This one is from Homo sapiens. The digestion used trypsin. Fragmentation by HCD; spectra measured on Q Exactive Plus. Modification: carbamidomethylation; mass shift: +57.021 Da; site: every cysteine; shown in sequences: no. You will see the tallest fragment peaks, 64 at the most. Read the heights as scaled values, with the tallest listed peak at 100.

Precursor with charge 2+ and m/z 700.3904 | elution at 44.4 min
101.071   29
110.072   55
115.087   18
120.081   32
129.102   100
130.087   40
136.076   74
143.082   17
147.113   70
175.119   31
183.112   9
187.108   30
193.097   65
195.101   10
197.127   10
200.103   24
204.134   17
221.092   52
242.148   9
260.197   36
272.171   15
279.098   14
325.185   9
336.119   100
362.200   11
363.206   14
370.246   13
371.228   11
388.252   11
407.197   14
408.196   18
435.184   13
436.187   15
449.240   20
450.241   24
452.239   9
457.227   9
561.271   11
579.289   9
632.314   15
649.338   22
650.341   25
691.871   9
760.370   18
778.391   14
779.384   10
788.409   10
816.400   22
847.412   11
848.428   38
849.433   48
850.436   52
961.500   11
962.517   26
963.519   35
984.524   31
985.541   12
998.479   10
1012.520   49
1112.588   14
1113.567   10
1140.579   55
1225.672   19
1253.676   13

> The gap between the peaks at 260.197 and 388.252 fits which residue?
It works out to 128.055, which fits glutamine (Q) (residue mass 128.059).

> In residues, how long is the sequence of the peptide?
13 residues.

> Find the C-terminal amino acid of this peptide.
Lysine (K)

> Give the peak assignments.
  147.113 y1 +K
  260.197 y2 +L
  388.252 y3 +Q
  143.082 b2 +AA
  200.103 b3 +G
  632.314 b6 +FER
  816.400 b8 +PS
  457.227 b9 2+ +P
  1012.520 b10 +V
  1140.579 b11 +Q
  129.102 y1-H2O
  130.087 y1-NH3
  370.246 y3-H2O
  371.228 y3-NH3
  115.087 a2
  788.409 a8
  984.524 a10
  1112.588 a11
  691.871 prec-NH3 2+
  325.185 int PVQ
  101.071 imm Q
  120.081 imm F

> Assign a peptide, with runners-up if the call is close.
{"AAGFERPSPVQLK": 0.99}

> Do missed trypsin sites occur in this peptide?
No, none.